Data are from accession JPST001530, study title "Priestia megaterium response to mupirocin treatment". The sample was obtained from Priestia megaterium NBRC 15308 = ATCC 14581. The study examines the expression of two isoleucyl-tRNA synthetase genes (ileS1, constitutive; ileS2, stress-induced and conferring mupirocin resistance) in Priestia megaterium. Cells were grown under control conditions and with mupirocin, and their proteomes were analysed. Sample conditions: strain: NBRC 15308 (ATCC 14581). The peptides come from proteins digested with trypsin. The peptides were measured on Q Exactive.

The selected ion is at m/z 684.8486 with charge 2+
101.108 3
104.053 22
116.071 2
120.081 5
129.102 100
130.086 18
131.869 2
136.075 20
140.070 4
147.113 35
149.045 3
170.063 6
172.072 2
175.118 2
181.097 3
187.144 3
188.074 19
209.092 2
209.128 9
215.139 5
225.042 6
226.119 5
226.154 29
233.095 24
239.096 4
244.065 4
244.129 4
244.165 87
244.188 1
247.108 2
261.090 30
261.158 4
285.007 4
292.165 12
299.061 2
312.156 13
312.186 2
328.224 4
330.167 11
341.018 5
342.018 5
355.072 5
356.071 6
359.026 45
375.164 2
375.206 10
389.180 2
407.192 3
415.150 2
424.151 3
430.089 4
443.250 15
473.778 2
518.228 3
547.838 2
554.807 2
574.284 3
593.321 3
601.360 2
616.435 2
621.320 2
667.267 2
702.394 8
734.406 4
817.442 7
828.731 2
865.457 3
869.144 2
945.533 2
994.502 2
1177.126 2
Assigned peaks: 101.108 imm. K, 104.053 imm. M, 129.102 y1-H2O, 130.086 y1-NH3, 136.075 imm. Y, 147.113 y1, 226.154 y2-H2O, 233.095 a2, 244.165 y2, 261.090 b2, 312.156 internal-DTL-H2O, 328.224 internal-TLL, 330.167 internal-DTL, 375.206 y3, 407.192 internal-YKD, 424.151 b3, 443.250 internal-DTLL, 554.807 y9²⁺, 667.267 b5, 817.442 y7, 945.533 y8, 994.502 b8
Candidate peptides:
1. MEYKDTLLMPK: 99%
Molecular formula: C61H101N13O18S2 | Monoisotopic mass: 1367.6829 Da | Explained intensity: 66% | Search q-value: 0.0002